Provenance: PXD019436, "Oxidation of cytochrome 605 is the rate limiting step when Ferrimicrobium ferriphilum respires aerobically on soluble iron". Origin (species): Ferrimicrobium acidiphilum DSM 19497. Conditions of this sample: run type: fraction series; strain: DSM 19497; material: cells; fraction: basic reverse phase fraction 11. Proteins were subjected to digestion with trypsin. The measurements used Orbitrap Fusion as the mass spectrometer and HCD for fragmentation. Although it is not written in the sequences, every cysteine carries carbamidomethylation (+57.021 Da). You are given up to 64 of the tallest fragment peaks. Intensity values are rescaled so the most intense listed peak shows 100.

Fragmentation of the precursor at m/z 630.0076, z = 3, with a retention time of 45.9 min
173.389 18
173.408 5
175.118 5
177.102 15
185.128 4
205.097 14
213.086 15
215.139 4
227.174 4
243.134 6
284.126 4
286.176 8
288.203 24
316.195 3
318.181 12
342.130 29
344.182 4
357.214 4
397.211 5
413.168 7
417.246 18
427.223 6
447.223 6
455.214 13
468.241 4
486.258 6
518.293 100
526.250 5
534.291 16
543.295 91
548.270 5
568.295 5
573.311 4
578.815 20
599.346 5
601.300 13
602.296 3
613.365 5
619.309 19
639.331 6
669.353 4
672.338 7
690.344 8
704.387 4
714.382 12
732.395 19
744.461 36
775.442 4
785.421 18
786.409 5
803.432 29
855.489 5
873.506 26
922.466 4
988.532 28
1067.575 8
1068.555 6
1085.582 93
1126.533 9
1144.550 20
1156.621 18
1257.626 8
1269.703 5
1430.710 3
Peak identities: y1 +R 175.12, y2 +I 288.20, y3 +E 417.25, y4 +T 518.29, y5++ +L 316.20, y6 +I 744.46, y7 +E 873.51, y8 +D 988.53, y9 +P 1085.58, y9++ 543.30, y10 +A 1156.62, y10++ 578.82, y11 +L 1269.70, b2 +GF 205.10, b3 +L 318.18, b4 +E 447.22, b5 +T 548.27, b6 +A 619.31, b7 +L 732.40, b8 +A 803.43, b11 +PDE 1144.55, b12 +I 1257.63, y5-H2O 613.37, y7-H2O 855.49, y8-NH3++ 486.26, y9-H2O 1067.58, y9-NH3 1068.56, y9-H2O++ 534.29, b6-H2O 601.30, b7-H2O 714.38, b8-H2O 785.42, b11-H2O 1126.53, a2 177.10, int AL 185.13, int PD 213.09, int LT 215.14, int IL 227.17, int LE 243.13, int APD 284.13, int TAL 286.18, int PDE 342.13, int LET 344.18, int TALA 357.21, int LAPD 397.21, int APDE 413.17, int PDEI 455.21, int PDEIL 568.30
ID: GFLETALAPDEILTEIR (confident)
Error: +1.1 ppm | Matched intensity: 89% | Backbone bonds with an ion: 15 of 16 | Protein: Carbon monoxide dehydrogenase medium chain (cutM1, A0A0D8FX23) | Residues: 154-170 | Protein's organism: Ferrimicrobium acidiphilum | Observed mass: 1887.001 Da